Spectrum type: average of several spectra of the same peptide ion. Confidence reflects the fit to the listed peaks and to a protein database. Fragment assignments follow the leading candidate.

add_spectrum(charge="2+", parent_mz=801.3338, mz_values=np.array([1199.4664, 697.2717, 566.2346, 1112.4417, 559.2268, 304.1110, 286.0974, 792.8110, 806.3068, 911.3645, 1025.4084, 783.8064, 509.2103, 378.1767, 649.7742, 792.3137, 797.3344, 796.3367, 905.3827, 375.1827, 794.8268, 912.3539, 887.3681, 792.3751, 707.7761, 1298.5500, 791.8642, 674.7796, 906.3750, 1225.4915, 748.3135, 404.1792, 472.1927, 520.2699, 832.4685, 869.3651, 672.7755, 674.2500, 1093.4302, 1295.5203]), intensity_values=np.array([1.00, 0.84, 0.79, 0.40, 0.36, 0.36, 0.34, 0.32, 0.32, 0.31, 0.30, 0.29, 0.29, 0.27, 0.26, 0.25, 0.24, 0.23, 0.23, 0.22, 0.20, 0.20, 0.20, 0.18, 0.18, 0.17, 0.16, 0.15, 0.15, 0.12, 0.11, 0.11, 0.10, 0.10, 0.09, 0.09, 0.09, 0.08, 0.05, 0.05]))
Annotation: 286.0974 b(3)-18, 304.1110 b(3), 378.1767 y(3), 472.1927 b(5)-18, 509.2103 y(4), 559.2268 b(6)-18, 566.2346 y(5), 649.7742 y(12)^2+, 674.2500 b(7)-17, 697.2717 y(6), 792.3137 p-18^2+, 792.8110 p-17^2+, 796.3367 y(7), 806.3068 b(8), 887.3681 b(9)-18, 905.3827 b(9), 906.3750 b(9) isotope, 911.3645 y(8), 912.3539 y(8) isotope, 1025.4084 y(9), 1093.4302 b(11), 1112.4417 y(10), 1199.4664 y(11), 1295.5203 b(13), 1298.5500 y(12)
Assignment: STDVSSNDVMGMAC(+57.02)K - very strong, 99%
Formula: C61H104N18O26S3
Matched intensity: 77%
Bond coverage: 11 of 14

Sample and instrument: Sample from Zea mays. Precursors were fragmented using CID.